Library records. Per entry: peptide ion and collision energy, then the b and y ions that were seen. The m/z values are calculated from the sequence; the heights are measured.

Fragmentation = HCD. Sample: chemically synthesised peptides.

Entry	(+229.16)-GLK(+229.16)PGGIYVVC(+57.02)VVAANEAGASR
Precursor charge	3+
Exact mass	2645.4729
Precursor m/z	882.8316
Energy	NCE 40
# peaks
175.119, 210 (y1)
262.151, 40 (y2)
287.192, 90 (b1)
333.188, 20 (y3)
379.270, 190 (b3^2)
390.210, 50 (y4)
400.276, 130 (b2)
456.308, 70 (b5^2)
461.247, 240 (y5)
484.818, 410 (b6^2)
541.360, 620 (b7^2)
590.289, 60 (y6)
622.892, 1000 (b8^2)
672.426, 520 (b9^2)
704.332, 80 (y7)
721.960, 200 (b10^2)
757.534, 200 (b3)
775.369, 180 (y8)
801.976, 90 (b11^2)
846.406, 330 (y9)
851.510, 30 (b12^2)
911.608, 20 (b5)
945.475, 320 (y10)
968.629, 90 (b6)
1044.543, 180 (y11)
1081.713, 100 (b7)
1204.574, 290 (y12)
1244.777, 70 (b8)
1303.642, 190 (y13)
1343.845, 50 (b9)
1402.711, 80 (y14)
1442.914, 30 (b10)
1565.774, 50 (y15)
1889.954, 40 (y19)

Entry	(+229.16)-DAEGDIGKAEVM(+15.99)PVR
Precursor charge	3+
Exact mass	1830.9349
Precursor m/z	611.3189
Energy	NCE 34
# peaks
175.119, 140 (y1)
186.124, 380 (y3^2)
345.197, 60 (b1)
371.240, 150 (y3)
416.234, 60 (b2)
473.263, 100 (y8^2)
501.774, 100 (y9^2)
508.267, 10 (b8^2)
518.276, 80 (y4)
543.785, 180 (b9^2)
545.277, 120 (b3)
558.316, 130 (y10^2)
602.298, 70 (b4)
608.306, 80 (b10^2)
617.344, 110 (y5)
644.340, 70 (y12^2)
657.841, 20 (b11^2)
717.325, 1000 (b5)
731.358, 10 (b12^2)
746.387, 130 (y6)
817.424, 250 (y7)
829.419, 10 (b14^2)
830.409, 210 (b6)
887.431, 210 (b7)
945.519, 20 (y8)
1002.540, 40 (y9)
1015.526, 20 (b8)

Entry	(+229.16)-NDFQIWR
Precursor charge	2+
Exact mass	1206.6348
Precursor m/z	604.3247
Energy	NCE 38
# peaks
175.119, 780 (y1)
344.213, 150 (b1)
361.198, 150 (y2)
459.240, 820 (b2)
474.282, 170 (y3)
602.341, 80 (y4)
606.308, 440 (b3)
734.367, 1000 (b4)
749.409, 610 (y5)
847.451, 470 (b5)
864.436, 100 (y6)

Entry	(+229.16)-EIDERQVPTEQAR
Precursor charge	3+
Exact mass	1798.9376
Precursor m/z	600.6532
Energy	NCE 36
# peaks
175.119, 130 (y1)
359.213, 70 (b1)
374.215, 80 (y3)
436.737, 90 (b5^2)
472.297, 60 (b2)
500.767, 80 (b6^2)
542.797, 120 (y9^2)
550.301, 60 (b7^2)
587.324, 770 (b3)
598.827, 50 (b8^2)
607.318, 1000 (y10^2)
649.351, 40 (b9^2)
701.358, 290 (y6)
713.872, 50 (b10^2)
813.420, 60 (b12^2)

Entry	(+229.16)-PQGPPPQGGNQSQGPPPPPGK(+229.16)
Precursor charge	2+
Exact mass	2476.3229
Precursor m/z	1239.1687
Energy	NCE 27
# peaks
376.276, 200 (y1)
433.297, 40 (y2)
455.282, 310 (b2)
512.303, 410 (b3)
530.350, 270 (y3)
609.356, 140 (b4)
627.403, 780 (y4)
724.456, 880 (y5)
821.508, 800 (y6)
918.561, 1000 (y7)
931.520, 230 (b7)
975.582, 680 (y8)
983.521, 550 (y18^2)
988.541, 130 (b8)
1012.032, 440 (y19^2)
1045.563, 70 (b9)
1103.641, 110 (y9)
1159.606, 120 (b10)
1190.673, 140 (y10)
1287.664, 150 (b11)
1318.732, 60 (y11)
1374.696, 100 (b12)
1502.755, 230 (b13)
1546.818, 60 (y14)
1559.776, 430 (b14)
1656.829, 140 (b15)
1753.882, 60 (b16)